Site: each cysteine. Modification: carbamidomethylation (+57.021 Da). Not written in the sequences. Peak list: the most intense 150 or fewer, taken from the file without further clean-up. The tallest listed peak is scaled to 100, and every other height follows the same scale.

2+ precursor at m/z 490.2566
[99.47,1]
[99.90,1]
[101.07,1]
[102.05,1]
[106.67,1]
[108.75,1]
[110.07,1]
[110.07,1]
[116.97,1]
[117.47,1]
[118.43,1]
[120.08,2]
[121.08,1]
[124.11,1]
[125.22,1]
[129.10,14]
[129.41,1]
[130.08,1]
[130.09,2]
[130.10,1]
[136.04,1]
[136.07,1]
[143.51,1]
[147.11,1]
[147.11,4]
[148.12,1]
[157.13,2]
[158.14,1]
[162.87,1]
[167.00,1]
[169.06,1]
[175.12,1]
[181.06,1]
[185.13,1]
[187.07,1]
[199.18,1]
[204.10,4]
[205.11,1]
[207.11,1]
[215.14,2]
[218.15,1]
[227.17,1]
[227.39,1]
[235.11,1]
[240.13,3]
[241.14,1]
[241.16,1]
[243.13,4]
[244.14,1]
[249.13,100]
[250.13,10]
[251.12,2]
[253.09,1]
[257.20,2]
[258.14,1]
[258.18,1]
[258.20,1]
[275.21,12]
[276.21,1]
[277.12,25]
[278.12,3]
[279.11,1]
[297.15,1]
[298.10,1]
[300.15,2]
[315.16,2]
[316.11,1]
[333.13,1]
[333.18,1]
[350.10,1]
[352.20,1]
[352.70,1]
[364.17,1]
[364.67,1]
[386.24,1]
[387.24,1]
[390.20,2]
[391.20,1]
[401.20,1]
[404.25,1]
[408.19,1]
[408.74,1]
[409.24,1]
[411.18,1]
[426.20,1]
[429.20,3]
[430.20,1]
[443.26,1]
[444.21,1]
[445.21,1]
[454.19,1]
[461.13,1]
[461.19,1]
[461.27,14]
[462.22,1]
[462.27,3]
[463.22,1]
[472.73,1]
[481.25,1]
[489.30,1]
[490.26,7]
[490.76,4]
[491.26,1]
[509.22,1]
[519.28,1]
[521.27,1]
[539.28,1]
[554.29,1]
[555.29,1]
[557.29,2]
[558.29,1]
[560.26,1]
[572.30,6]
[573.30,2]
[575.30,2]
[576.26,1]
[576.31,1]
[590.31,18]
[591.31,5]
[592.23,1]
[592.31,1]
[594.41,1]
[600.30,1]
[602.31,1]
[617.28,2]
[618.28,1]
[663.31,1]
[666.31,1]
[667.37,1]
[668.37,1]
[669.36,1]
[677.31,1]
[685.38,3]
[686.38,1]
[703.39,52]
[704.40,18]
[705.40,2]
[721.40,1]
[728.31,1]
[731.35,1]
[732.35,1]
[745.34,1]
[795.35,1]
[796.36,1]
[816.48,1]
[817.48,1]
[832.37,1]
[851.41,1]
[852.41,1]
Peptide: M[Dioxidation]ILEGEKK
Est. probability: 0.90
PTMs: dioxidation on M1
Formula: C41H74N10O15S
Monoisotopic mass: 978.5056 Da
Intensity explained: 86%
Bond coverage: 7 of 7
Protein: chorismate mutase (Fjoh_0514, A5FML3)
Protein positions: 325-332
Taxon: Flavobacterium johnsoniae
Observed mass: 978.499 Da
Assigned peaks: 102.05 = imm. E | 129.10 = y1-H2O | 130.09 = y1-NH3 | 136.04 = a1 | 147.11 = y1 | 148.12 = y1 iso1 | 169.06 = internal EG-H2O | 187.07 = internal EG | 199.18 = internal IL-CO | 215.14 = internal LE-CO | 227.17 = internal IL | 240.13 = internal EK-H2O | 241.14 = internal EK-H2O iso1 | 243.13 = internal LE | 244.14 = internal LE iso1 | 249.13 = a2 | 250.13 = a2 iso1 | 257.20 = y2-H2O | 258.14 = internal EK | 258.18 = y2-NH3 | 258.20 = y2-H2O iso1 | 275.21 = y2 | 276.21 = y2 iso1 | 277.12 = b2 | 278.12 = b2 iso1 | 297.15 = internal GEK-H2O | 298.10 = internal EGE-H2O | 300.15 = internal LEG | 315.16 = internal GEK | 316.11 = internal EGE | 352.20 = y6++ | 352.70 = y6++ iso1 | 386.24 = y3-H2O | 387.24 = y3-H2O iso1 | 390.20 = b3 | 391.20 = b3 iso1 | 404.25 = y3 | 408.74 = y7++ | 409.24 = y7++ iso1 | 429.20 = internal LEGE | 430.20 = internal LEGE iso1 | 443.26 = y4-H2O | 444.21 = internal EGEK | 445.21 = internal EGEK iso1 | 461.27 = y4 | 462.27 = y4 iso1 | 481.25 = precursor-H2O++ | 490.26 = precursor++ | 490.76 = precursor++ iso1 | 572.30 = y5-H2O | 573.30 = y5-H2O iso1 | 576.26 = b5 | 590.31 = y5 | 591.31 = y5 iso1 | 592.31 = y5 iso2 | 685.38 = y6-H2O | 686.38 = y6-H2O iso1 | 703.39 = y6 | 704.40 = y6 iso1 | 705.40 = y6 iso2 | 816.48 = y7 | 817.48 = y7 iso1

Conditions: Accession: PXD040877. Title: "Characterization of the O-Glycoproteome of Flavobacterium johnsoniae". Sample: Flavobacterium johnsoniae UW101. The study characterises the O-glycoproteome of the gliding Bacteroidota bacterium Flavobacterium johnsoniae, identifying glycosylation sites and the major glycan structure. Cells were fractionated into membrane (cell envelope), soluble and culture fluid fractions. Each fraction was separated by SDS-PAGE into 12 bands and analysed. The sample: strain: UW101; material: soluble fraction; extract: SDS-PAGE gel bands, trypsin digest. For digestion, trypsin was used. Run on Orbitrap Fusion Lumos.